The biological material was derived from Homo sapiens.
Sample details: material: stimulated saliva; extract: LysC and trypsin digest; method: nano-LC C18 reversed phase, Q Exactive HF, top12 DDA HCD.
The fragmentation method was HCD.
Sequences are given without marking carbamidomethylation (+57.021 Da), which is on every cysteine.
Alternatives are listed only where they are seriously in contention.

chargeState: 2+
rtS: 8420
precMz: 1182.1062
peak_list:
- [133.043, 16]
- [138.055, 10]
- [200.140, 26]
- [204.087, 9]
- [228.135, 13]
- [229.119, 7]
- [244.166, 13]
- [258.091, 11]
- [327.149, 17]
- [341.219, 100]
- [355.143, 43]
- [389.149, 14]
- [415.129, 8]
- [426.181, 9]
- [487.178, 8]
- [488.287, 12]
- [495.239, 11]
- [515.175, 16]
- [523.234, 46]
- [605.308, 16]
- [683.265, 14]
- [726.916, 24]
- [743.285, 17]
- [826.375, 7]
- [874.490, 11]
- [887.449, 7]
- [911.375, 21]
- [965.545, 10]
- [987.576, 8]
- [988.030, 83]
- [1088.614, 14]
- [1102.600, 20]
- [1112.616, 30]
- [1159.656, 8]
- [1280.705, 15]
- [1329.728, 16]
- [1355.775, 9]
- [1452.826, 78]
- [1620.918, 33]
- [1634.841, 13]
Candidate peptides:
1) VECPPCPAPPVAGPSVFLFPPK [very likely]
Error: +5.3 ppm
Intensity explained: 70%
Protein match: Immunoglobulin heavy constant gamma 2 (IGHG2, P01859)
Position in protein: 104-125
Order taken from the database: V1-E2, P4-C6, P7-A8, P10-V11, G13-L18, P21-K22
Assignments: 133.043: imm C(cam); 228.135: int. VAG; 229.119: b2; 244.166: y2; 258.091: int. CP; 341.219: y3; 355.143: int. CPP; 389.149: b3; 426.181: int. PCPA; 488.287: y4; 515.175: int. CPPC; 523.234: int. PPCPA; 726.916: y14 2+; 743.285: b6; 911.375: b8; 988.030: y19 2+; 1088.614: y10; 1159.656: y11; 1355.775: y13; 1452.826: y14; 1620.918: y16